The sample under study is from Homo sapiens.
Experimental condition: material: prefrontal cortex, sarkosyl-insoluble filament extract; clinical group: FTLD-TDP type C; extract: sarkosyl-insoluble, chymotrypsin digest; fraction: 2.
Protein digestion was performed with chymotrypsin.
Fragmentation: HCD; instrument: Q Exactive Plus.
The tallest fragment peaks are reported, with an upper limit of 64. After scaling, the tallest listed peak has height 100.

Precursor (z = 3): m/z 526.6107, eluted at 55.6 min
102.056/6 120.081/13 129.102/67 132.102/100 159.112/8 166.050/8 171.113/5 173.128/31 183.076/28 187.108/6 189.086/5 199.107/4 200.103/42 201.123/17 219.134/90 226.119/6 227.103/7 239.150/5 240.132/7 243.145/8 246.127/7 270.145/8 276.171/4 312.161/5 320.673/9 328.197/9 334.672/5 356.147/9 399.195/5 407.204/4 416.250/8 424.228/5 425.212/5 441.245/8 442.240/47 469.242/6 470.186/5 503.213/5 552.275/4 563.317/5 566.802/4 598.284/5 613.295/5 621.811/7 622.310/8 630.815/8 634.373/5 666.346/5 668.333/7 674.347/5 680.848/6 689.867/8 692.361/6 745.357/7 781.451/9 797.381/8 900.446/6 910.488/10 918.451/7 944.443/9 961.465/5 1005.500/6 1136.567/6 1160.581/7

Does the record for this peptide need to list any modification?
None.

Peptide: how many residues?
It contains 14 residues.

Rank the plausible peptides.
AQKNPEEFKTSVSL [confident]

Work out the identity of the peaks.
* 132.102 = y1+
* 219.134 = y2+
* 442.240 = b4+
* 200.103 = b2+
* 183.076 = b2-NH3+
* 201.123 = y2-H2O+
* 120.081 = immonium F
* 910.488 = y8+
* 944.443 = b8+
* 356.147 = int. PEE
* 328.197 = b3+
* 781.451 = y7+
* 797.381 = b7+
* 630.815 = b11++
* 243.145 = int. KN
* 416.250 = int. KTSV
* 622.310 = b11-NH3++
* 689.867 = y12++
* 270.145 = b5++
* 159.112 = int. SV-CO
* 668.333 = b6+
* 227.103 = int. PE
* 621.811 = b11-H2O++
* 469.242 = int. KNPE
* 102.056 = immonium E
* 187.108 = int. SV
* 680.848 = y12-H2O++
* 1136.567 = y10+
* 424.228 = b4-H2O+
* 189.086 = int. TS
* 399.195 = b7++
* 470.186 = int. NPEE
* 425.212 = b4-NH3+
* 503.213 = int. PEEF
* 634.373 = y6+
* 334.672 = b6++
* 199.107 = int. PE-CO
* 276.171 = int. FK